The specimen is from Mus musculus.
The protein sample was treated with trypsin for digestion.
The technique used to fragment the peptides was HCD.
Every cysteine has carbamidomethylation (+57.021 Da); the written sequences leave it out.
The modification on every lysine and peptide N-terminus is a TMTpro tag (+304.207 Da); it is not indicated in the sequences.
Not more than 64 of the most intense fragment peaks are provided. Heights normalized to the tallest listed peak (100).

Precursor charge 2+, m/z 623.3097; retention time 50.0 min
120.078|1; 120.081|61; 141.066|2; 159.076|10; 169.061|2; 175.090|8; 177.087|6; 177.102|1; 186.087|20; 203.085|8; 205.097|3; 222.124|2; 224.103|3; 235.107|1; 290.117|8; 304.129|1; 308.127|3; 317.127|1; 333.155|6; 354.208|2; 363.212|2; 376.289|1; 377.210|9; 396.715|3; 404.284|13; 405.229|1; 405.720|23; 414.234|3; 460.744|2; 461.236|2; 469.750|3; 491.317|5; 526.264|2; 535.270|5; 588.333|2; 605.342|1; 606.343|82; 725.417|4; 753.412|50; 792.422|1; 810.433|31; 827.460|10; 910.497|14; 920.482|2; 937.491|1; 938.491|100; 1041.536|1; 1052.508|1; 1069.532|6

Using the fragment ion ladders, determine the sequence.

The precursor, m/z 623.3097 with charge state 2+, has neutral mass 1244.605 Da.

Stepping through the b ions from the N-terminus, beginning from a proton (1.007):
b1 404.284: +403.277 = V with the terminal +304.21
b2 491.317: +87.033 = S
b3 606.343: +115.026 = D
b4 753.412: +147.069 = F
b5 810.433: +57.021 = G
b6 938.491: +128.058 = Q
b7 1069.532: +131.041 = M
From the end of the b ladder to the whole peptide (MH+, less water): 158.07 = perhaps A + S, or G + T (order unknown)

So far the sequence reads VSDFGQM{158.07}, with masses in place of the unread parts.

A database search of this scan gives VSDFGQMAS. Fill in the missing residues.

- AS: calculated 158.069, observed 158.07
Peptide mass: 1244.603 Da (calculated).

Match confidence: firm, 99%
Peak assignments:
938.491 → b6
606.343 → b3
120.081 → imm F
753.412 → b4
810.433 → b5
186.087 → internal-GQ
910.497 → a6
404.284 → b1
159.076 → y2-H2O
203.085 → internal-MA
290.117 → y3-H2O
175.090 → internal-MA-CO
1069.532 → b7
333.155 → internal-FGQ
177.087 → y2
491.317 → b2
725.417 → a4
205.097 → internal-FG
308.127 → y3
920.482 → b6-H2O
588.333 → b3-H2O
792.422 → b5-H2O
317.127 → internal-GQM
376.289 → a1
1041.536 → a7
177.102 → internal-FG-CO
1052.508 → b7-NH3